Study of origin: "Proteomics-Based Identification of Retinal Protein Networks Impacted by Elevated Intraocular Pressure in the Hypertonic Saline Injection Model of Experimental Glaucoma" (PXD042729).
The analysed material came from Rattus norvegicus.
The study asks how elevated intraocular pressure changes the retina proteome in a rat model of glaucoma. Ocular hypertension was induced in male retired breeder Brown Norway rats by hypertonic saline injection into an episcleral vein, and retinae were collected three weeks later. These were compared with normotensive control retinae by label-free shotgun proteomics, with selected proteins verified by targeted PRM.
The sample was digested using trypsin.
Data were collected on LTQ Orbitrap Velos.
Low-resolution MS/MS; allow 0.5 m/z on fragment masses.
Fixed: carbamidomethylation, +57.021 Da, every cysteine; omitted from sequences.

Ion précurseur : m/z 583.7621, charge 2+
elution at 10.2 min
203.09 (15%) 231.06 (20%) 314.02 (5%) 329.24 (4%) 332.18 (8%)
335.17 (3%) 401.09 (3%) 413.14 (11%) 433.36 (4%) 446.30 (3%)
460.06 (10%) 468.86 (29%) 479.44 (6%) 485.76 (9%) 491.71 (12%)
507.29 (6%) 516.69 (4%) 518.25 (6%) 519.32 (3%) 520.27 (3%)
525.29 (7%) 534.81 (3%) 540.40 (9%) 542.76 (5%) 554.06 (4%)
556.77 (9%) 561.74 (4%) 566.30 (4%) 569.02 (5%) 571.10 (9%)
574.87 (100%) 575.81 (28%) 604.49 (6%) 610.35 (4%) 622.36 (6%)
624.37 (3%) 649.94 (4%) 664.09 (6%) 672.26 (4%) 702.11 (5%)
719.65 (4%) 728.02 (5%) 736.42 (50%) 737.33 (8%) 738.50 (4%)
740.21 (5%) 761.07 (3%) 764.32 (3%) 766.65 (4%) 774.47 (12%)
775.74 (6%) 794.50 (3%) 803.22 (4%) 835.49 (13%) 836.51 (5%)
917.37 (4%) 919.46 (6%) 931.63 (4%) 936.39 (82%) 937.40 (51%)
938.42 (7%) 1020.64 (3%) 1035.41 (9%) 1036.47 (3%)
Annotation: 507.29 y4, 622.36 y5, 736.42 y6, 835.49 y7, 936.39 y8, 468.86 y8(2+), 1035.41 y9, 231.06 b2, 332.18 b3, 329.24 y3-H2O, 919.46 y8-NH3, 314.02 b3-H2O, 413.14 b4-H2O, 203.09 a2, 574.87 prec-H2O(2+), 737.33 y6+i, 836.51 y7+i, 937.40 y8+i, 1036.47 y9+i
Sequence: MVTVNDCEAK
Confidence in the match: 0.99
Elemental formula: C46H79N13O18S2
Calculated monoisotopic mass: 1165.5107 Da
Mass error: -0.9 ppm
Bond coverage: 6 of 9
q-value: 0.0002
Protein: Sodium- and chloride-dependent GABA transporter 3 (Slc6a11, P31647)
Protein's organism: Rattus norvegicus